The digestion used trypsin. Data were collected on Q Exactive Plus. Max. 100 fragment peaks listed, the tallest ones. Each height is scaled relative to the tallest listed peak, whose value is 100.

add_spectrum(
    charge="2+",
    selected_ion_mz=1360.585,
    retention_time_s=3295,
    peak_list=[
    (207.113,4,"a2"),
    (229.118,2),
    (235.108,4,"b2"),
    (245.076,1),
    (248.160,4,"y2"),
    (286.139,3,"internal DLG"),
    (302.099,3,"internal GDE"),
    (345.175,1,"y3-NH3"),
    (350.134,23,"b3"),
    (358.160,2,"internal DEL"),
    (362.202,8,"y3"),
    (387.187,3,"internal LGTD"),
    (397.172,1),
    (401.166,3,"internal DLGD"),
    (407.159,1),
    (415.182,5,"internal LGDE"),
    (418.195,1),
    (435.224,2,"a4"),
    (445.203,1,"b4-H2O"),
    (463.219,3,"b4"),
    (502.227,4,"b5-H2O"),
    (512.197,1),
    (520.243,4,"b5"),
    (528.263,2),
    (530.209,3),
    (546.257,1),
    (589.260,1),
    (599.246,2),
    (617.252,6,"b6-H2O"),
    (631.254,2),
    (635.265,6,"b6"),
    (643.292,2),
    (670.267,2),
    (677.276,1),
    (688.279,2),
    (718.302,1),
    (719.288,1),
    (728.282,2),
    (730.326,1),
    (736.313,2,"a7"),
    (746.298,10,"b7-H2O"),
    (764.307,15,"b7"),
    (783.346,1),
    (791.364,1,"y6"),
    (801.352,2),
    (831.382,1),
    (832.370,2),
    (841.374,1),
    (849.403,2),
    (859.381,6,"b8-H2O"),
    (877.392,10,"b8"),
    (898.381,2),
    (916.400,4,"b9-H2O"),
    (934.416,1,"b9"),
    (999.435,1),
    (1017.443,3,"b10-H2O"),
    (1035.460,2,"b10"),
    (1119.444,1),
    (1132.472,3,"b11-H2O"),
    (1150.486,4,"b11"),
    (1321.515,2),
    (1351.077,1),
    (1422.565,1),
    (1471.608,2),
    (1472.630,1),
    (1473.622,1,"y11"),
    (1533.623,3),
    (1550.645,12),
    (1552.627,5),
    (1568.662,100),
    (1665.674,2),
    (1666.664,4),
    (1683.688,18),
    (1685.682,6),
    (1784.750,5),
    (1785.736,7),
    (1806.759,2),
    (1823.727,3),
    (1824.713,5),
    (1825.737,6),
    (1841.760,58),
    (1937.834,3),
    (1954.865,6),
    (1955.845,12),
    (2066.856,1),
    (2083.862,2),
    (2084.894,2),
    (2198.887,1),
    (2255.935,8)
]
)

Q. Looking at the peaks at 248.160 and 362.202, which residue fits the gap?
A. The two peaks differ by 114.042; this matches asparagine (N), residue mass 114.043.

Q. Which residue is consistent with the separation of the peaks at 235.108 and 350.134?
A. The distance between the peaks is 115.026, which fits the residue mass of aspartate (D), 115.027.

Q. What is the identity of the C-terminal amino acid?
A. Lysine, written K.

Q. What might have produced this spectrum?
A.
1) SFDLGDELGTDPYEDFQENWNTK	almost certain, 99%

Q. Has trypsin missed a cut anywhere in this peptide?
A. It has none.